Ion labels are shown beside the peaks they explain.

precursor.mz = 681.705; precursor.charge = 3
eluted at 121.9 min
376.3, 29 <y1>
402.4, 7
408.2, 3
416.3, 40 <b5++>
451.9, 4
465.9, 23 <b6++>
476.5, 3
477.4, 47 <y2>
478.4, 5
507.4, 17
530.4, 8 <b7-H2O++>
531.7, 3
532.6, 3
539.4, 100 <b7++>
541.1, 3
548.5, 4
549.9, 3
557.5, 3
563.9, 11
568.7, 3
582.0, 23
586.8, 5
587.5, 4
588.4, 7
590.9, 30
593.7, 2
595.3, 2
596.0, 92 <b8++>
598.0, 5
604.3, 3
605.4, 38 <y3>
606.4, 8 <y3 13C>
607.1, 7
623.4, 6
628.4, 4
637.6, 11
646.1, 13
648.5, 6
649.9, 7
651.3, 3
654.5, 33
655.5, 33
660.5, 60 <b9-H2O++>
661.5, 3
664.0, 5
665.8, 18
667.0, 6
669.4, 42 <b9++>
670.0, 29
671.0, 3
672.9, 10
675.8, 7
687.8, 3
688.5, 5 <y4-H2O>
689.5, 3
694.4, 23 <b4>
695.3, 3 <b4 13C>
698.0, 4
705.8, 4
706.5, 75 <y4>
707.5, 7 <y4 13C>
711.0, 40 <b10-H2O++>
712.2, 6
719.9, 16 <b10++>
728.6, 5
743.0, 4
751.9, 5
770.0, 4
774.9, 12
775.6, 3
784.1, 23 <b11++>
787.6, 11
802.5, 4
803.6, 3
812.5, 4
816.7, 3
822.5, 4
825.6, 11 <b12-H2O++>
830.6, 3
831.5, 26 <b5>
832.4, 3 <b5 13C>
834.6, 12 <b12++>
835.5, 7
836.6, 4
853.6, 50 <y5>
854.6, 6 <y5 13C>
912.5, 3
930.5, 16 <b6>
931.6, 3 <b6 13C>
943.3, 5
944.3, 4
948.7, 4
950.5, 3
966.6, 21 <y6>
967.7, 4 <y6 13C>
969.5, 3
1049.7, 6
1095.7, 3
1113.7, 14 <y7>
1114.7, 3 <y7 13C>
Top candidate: [+229.1629]-TFTDHVM[+15.9949]LFTQTK[+229.1629]
Confidence: confident, 99%
Modifications: a TMT 6/10/11-plex tag on the N-terminus, oxidation on M7 and a TMT 6/10/11-plex tag on K13
Elemental formula: C87[13C]8H149N19[15N]2O26S
Explained intensity: 64%
Backbone bonds with an ion: 9 of 12
Protein's organism: Homo sapiens
Observed mass: 2042.093 Da

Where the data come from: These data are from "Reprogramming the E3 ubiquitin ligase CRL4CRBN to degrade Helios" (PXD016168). Source organism: Homo sapiens. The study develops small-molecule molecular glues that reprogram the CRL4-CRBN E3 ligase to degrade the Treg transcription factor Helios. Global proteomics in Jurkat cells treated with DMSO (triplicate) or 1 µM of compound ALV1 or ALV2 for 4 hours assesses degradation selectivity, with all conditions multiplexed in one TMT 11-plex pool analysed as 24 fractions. Sample details: run type: fraction series; strain: Jurkat; material: cells; health: T-cell acute lymphoblastic leukemia cell line; time: 4 hours; tmt channels: vehicle (DMSO) x3, ALV1 1 µM, ALV2 1 µM; fraction: 13. Digestion: trypsin. Acquisition: CID on Orbitrap Fusion Lumos. Fragments were measured at unit resolution, so match them within 0.5 m/z.